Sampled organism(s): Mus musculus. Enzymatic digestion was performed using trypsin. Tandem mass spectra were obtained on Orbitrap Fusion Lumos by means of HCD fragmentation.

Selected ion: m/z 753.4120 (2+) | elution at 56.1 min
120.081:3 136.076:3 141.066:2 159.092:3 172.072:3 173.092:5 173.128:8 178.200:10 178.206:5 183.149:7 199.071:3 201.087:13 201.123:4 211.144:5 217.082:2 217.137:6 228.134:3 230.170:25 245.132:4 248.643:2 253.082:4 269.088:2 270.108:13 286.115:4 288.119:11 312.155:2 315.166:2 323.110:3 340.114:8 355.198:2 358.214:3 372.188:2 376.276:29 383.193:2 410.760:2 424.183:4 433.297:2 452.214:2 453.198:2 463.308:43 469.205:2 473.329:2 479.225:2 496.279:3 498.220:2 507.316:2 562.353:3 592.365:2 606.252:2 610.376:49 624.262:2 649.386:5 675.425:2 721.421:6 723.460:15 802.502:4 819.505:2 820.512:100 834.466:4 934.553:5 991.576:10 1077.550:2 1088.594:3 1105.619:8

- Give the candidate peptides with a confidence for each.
  AESLNGNPLFSK[TMT6plex]
Probability: 99%

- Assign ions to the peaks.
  [(120.08, "imm F"), (172.07, "NG internal"), (173.09, "a2"), (173.13, "SL-CO internal"), (183.15, "PL-CO internal"), (199.07, "ES-H2O internal"), (201.09, "b2"), (201.12, "SL internal"), (211.14, "PL internal"), (217.08, "ES internal"), (228.13, "LN internal"), (230.17, "tag ion"), (270.11, "b3-H2O"), (286.12, "NGN internal"), (288.12, "b3"), (315.17, "SLN internal"), (358.21, "PLF internal"), (372.19, "SLNG internal"), (376.28, "y1"), (383.19, "b4-H2O"), (463.31, "y2"), (498.22, "b5-NH3"), (592.37, "y3-H2O"), (610.38, "y3"), (723.46, "y4"), (802.50, "y5-H2O"), (820.51, "y5"), (934.55, "y6"), (991.58, "y7"), (1088.59, "y8-NH3"), (1105.62, "y8")]

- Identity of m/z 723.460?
  m/z 723.460 represents y4, namely the last 4 residues (LFSK), charge 1+.

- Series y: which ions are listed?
  y1, y2, y3, y4, y5, y6, y7 and y8.

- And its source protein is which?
  Ferrochelatase, mitochondrial (Fech, P22315), residues 367 to 378.

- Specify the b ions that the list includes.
  b2 and b3.